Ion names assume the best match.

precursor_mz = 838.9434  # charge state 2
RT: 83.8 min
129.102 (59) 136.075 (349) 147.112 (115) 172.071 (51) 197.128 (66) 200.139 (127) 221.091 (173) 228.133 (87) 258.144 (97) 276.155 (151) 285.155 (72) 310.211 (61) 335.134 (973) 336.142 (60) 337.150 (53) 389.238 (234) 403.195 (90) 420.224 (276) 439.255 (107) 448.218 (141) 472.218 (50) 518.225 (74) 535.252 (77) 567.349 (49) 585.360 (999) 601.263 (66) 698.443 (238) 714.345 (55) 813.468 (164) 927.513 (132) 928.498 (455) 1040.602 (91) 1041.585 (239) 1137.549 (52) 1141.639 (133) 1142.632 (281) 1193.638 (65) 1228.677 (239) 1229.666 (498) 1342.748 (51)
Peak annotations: 147.112: y1 +K, 276.155: y2 +E, 389.238: y3 +L, 585.360: y5 +PV, 698.443: y6 +I, 813.468: y7 +D, 928.498: y8 +N(deam), 1041.585: y9 +L, 1142.632: y10 +T, 1229.666: y11 +S, 1342.748: y12 +L, 221.091: b2 +YG, 335.134: b3 +N, 448.218: b4 +L, 535.252: b5 +S, 129.102: y1-H2O, 258.144: y2-H2O, 567.349: y5-H2O, 518.225: b5-NH3, 420.224: a4, 172.071: internal-GN, 197.128: internal-PV, 200.139: internal-NL-CO, 228.133: internal-NL, 285.155: internal-GNL, 310.211: internal-IPV, 439.255: internal-PVLE, 136.075: Imm-Y
Potential peptides:
  YGNLSTLN(deam)DIPVLEK (0.95)
Modifications: deamidation on N8
Theoretical neutral mass: 1675.8669 Da
Bonds covered: 12 of 14
From protein: 50S ribosomal protein L31 (AXG93_167s1390, A0A176WNA1)
Residues: 105-119
Organism: Marchantia polymorpha

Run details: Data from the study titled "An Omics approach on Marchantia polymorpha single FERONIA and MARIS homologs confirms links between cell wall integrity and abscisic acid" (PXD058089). The material is from Marchantia polymorpha. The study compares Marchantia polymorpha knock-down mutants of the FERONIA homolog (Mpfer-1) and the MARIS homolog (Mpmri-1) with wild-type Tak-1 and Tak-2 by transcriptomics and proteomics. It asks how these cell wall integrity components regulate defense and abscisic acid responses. Recorded for this sample: run type: fraction series; material: thallus with rhizoids; pooled conditions: Tak-1, Tak-2, Mpfer-1, Mpmri-1; extract: strong cation exchange fractionation; fraction: SCX fraction 5. Proteins were cut into peptides with trypsin. MS instrument: Q Exactive Plus | fragmentation: HCD.